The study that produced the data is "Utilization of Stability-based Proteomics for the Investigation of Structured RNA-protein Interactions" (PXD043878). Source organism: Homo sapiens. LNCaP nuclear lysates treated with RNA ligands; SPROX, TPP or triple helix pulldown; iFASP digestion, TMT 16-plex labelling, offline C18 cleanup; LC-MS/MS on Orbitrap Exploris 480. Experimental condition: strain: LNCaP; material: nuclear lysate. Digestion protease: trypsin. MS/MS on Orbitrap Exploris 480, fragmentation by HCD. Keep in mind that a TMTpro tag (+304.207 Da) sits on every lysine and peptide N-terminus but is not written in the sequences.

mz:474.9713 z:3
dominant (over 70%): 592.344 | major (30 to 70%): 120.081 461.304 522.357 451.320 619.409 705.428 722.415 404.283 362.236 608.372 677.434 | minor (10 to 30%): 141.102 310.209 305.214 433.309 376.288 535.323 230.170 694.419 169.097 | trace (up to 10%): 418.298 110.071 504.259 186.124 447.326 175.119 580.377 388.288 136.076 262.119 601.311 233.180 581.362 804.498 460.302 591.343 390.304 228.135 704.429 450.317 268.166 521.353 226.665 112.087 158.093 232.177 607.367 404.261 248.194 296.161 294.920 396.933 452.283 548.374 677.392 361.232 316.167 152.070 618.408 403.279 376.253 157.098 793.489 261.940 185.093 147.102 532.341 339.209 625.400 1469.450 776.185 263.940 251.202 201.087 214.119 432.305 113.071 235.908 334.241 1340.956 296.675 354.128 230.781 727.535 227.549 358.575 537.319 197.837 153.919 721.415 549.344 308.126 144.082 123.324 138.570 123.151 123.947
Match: VMGLVPAK
Chance of being right: 99%
Chemical formula: C53[13C]14H117N11[15N]4O15S; Theoretical neutral mass: 1421.8925 Da; Precursor mass error: -0.3 ppm; Matched intensity: 52%; Cleavages seen: 7 of 7; From protein: Fatty acid synthase (FASN, P49327); Taxon: Homo sapiens
Labelled peaks: 592.344 [b3], 522.357 [y2], 451.320 [y1], 619.409 [y3], 705.428 [b4], 404.283 [b1], 677.434 [a4], 141.102 [internal PA-CO], 310.209 [y3^2], 305.214 [intact tag], 433.309 [y1-H2O], 376.288 [a1], 535.323 [b2], 169.097 [internal PA], 804.498 [b5], 268.166 [internal VPA]